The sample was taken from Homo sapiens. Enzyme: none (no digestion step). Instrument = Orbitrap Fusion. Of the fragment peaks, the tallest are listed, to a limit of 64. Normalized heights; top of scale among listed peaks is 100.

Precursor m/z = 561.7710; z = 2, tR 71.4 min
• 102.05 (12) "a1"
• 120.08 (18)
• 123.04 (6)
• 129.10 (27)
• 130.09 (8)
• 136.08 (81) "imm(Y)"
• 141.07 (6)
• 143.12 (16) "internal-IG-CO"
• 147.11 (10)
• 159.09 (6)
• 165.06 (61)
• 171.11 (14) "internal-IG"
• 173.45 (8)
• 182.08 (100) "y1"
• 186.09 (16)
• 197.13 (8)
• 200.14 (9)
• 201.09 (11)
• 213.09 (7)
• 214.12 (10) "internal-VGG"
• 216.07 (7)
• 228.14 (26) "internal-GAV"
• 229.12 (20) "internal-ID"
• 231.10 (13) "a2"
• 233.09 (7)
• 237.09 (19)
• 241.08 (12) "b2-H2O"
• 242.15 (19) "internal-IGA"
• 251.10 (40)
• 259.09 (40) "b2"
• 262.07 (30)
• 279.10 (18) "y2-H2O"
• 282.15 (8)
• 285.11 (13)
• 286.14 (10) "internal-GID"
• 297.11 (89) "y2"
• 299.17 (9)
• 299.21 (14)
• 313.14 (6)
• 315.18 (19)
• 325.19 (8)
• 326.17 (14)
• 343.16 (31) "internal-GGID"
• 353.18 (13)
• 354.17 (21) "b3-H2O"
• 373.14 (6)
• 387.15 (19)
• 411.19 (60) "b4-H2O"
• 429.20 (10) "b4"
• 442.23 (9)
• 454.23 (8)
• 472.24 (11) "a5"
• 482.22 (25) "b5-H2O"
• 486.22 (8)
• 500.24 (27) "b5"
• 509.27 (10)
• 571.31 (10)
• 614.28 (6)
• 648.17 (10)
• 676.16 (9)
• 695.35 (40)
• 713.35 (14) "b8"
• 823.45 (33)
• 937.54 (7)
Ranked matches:
#1 EEIGAVGGIDY, 99%
Modifications: none
Looks chimeric with: NAIKWNFTK (2+), giving y1 147.11, b2 186.09, b3 299.17, y4 509.27, y5 695.35, y6 823.45